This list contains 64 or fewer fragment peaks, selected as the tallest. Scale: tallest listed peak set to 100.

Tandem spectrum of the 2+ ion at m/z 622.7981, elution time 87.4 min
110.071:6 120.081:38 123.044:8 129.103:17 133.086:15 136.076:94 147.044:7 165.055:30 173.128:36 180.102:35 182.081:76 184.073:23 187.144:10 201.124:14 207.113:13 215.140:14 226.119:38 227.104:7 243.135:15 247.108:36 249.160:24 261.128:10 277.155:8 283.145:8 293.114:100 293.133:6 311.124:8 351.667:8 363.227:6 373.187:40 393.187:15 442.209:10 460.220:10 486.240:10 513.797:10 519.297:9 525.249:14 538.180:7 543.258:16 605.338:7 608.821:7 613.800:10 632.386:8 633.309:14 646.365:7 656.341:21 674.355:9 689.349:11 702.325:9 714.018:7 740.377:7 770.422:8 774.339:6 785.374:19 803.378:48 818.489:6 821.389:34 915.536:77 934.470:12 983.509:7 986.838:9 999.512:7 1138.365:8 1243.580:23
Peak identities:
y1 +Y 182.08
y2 +E 311.12
b2 +LM(ox) 261.13
b4 +PQ 486.24
b5 +F 633.31
b7 +ST 821.39
b8 +I 934.47
y2-H2O 293.11
b6-CH4SO 656.34
b6-H2O 702.33
b7-H2O 803.38
b9-CH4SO 999.51
PQF internal 373.19
PQFS internal 460.22
PQFSTI internal 674.36
imm(F) 120.08
imm(Y) 136.08
Peptide: LM(ox)PQFSTIEY - very strong, 99%
Modified residues: oxidation on M2 | Elemental formula: C57H85N11O18S | Monoisotopic mass: 1243.5795 Da | Cleavages seen: 6 of 9 | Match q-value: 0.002 | Neutral mass: 1243.582 Da

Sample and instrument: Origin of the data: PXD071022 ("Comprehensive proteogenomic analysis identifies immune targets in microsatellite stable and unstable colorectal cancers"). The analysed material came from Homo sapiens. The analysis was done without digesting the sample with a protease. Acquisition instrument: Orbitrap Ascend.